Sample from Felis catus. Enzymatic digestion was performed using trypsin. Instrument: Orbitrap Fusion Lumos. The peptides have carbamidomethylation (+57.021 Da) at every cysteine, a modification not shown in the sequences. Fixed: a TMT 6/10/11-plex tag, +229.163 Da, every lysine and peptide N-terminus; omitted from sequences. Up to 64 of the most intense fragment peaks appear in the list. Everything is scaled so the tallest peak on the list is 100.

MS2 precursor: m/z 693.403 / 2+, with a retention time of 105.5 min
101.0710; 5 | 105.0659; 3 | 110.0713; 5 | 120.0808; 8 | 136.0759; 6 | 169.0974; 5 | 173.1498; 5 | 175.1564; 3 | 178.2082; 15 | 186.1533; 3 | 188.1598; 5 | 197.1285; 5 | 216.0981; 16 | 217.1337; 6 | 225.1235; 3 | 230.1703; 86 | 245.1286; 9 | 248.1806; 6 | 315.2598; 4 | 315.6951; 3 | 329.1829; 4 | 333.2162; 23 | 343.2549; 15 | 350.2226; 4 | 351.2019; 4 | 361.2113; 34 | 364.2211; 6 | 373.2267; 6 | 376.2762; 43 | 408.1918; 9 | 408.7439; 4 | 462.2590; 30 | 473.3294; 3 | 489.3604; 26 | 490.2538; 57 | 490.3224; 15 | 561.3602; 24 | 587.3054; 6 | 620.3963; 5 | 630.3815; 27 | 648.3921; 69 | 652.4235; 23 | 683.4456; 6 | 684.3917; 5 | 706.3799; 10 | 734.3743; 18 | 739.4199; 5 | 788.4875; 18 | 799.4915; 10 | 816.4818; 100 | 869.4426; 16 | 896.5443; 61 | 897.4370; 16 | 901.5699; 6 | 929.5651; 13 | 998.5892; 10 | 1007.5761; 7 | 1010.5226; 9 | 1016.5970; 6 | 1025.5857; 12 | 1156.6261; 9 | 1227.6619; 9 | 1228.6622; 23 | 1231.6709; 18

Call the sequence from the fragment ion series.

The precursor is at m/z 693.403, its charge is 2+, and its neutral mass is 1384.791 Da.

From the C-terminus, the y series, with water plus one proton (19.018) as its origin:
y1 376.2762: +357.2584 = K(+229.16)
y2 489.3604: +113.0842 = L/I
y3 652.4235: +163.0631 = Y
y4 799.4915: +147.0680 = F
y5 896.5443: +97.0528 = P
y6 1025.5857: +129.0414 = E
Subtract the last y ion from the whole peptide (MH+): 360.21 = M with the terminal +229.16

b series, read from the N-terminus, starting from a proton (1.007):
b1 361.2113: +360.2040 = M with the terminal +229.16
b2 490.2538: +129.0425 = E
b3 587.3054: +97.0516 = P
b4 734.3743: +147.0689 = F
b5 897.4370: +163.0627 = Y
b6 1010.5226: +113.0856 = L/I
Difference between MH+ less water and the last b ion: 357.27 = K(+229.16)

Peptide: MEPFYLK | calculated mass: 1384.783 Da. The masses do not tell L from I, so that choice is not read from the ladders.

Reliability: 0.99
Ions assigned: {"imm F": 120.08, "imm Y": 136.08, "tag ion": 230.17, "a1": 333.22, "b1": 361.21, "y1": 376.28, "internal PFY": 408.19, "a2": 462.26, "y2": 489.36, "b2": 490.25, "b3": 587.31, "y3": 652.42, "p-H2O++": 684.39, "a4": 706.38, "b4": 734.37, "y4": 799.49, "a5": 869.44, "y5": 896.54, "b5": 897.44, "y6-H2O": 1007.58, "b6": 1010.52, "y6": 1025.59}